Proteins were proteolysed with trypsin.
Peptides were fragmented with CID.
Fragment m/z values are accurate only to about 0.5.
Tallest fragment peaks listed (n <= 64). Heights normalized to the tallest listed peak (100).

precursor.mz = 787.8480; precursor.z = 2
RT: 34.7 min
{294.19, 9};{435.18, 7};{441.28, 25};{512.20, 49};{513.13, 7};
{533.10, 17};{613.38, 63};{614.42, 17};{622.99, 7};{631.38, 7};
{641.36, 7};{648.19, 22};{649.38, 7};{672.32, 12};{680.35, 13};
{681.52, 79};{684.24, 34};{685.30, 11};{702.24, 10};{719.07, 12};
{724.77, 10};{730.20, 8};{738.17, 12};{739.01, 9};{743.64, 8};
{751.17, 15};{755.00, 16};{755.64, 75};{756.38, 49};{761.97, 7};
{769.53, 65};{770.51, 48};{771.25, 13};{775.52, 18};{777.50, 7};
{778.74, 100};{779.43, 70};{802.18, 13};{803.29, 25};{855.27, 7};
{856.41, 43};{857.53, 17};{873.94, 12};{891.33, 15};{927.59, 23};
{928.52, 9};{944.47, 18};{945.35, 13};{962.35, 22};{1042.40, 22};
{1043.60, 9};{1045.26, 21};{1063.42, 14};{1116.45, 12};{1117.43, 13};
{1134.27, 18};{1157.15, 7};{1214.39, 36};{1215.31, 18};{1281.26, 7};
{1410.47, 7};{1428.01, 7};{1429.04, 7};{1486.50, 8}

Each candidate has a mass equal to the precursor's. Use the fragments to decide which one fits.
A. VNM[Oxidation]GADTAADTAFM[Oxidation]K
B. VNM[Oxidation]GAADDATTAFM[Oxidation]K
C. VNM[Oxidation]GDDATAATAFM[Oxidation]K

Answer: C
In terms of matched b and y ions, the counts are 13 for A, 13 for B and 22 for C.

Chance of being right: 99%
Peak annotations: 778.74 prec-H2O++ | 681.52 y13++ | 755.64 y7 | 613.38 y5 | 512.20 y4 | 856.41 y8 | 1214.39 y12 | 684.24 y6 | 441.28 y3 | 803.29 b8-NH3 | 927.59 y9 | 962.35 b10 | 648.19 b6 | 1042.40 y10 | 1045.26 b11-H2O | 944.47 b10-H2O | 1134.27 b12 | 1215.31 y12 isotope | 533.10 b5 | 614.42 y5 isotope | 857.53 y8 isotope | 891.33 b9 | 1063.42 b11 | 1117.43 b12-NH3 | 802.18 b8-H2O | 1116.45 b12-H2O | 738.17 y14++ or y7-NH3 | 719.07 b7 | 685.30 y6 isotope | 702.24 b7-NH3 | 294.19 y2 | 928.52 y9 isotope | 1281.26 b13 | 513.13 y4 isotope | 631.38 b6-NH3 | 1410.47 b14-H2O | 649.38 b6 isotope